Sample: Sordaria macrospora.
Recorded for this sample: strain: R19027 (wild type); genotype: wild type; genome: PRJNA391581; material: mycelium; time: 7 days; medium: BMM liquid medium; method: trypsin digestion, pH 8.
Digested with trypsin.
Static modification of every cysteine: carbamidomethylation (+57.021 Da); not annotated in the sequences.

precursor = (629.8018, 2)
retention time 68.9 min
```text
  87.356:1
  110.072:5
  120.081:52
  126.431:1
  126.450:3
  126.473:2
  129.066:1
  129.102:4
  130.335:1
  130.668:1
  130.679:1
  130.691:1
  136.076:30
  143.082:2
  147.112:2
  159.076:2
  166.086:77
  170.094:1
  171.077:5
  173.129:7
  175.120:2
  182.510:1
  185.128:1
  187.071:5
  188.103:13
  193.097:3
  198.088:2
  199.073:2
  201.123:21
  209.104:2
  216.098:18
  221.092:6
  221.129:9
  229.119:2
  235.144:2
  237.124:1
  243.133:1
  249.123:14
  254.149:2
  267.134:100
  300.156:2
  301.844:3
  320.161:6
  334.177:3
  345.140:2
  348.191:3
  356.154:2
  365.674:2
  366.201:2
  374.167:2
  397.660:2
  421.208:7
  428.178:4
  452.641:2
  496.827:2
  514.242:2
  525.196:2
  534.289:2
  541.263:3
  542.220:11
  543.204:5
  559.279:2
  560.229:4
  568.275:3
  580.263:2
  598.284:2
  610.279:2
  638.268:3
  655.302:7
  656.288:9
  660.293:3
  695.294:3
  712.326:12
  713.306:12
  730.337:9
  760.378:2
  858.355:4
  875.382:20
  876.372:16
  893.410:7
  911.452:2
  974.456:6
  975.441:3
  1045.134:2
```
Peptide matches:
- NTGTGEIGYVTF, 99%
Modified residues: none
Mass error: +1.0 ppm
Cleavages seen: 7 of 11
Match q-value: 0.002
From protein: Arp2/3 complex 34 kDa subunit (SMACR_00432, A0A8S8ZUI1)
Organism: Sordaria macrospora
Peptide ends: one end was not made by the enzyme
Fragment assignments: 267.13 = y2, 166.09 = y1, 120.08 = imm. F, 136.08 = imm. Y, 201.12 = VT internal, 875.38 = b9-H2O, 216.10 = b2, 876.37 = b9-NH3, 249.12 = y2-H2O, 188.10 = a2, 712.33 = b8-H2O, 713.31 = b8-NH3, 542.22 = b6-H2O, 730.34 = b8, 656.29 = b7-NH3, 173.13 = VT-CO internal, 421.21 = GYVT internal, 655.30 = b7-H2O, 974.46 = b10-H2O, 320.16 = GYV internal, 221.09 = GY internal, 187.07 = GE internal, 543.20 = b6-NH3, 560.23 = b6, 568.28 = y5-H2O, 348.19 = y3-H2O, 975.44 = b10-NH3, 334.18 = IGY internal, 193.10 = GY-CO internal, 159.08 = TG internal, 366.20 = y3, 199.07 = b2-NH3, 374.17 = b4, 345.14 = GTGE internal, 198.09 = b2-H2O, 300.16 = GEI internal, 356.15 = b4-H2O, 243.13 = EI internal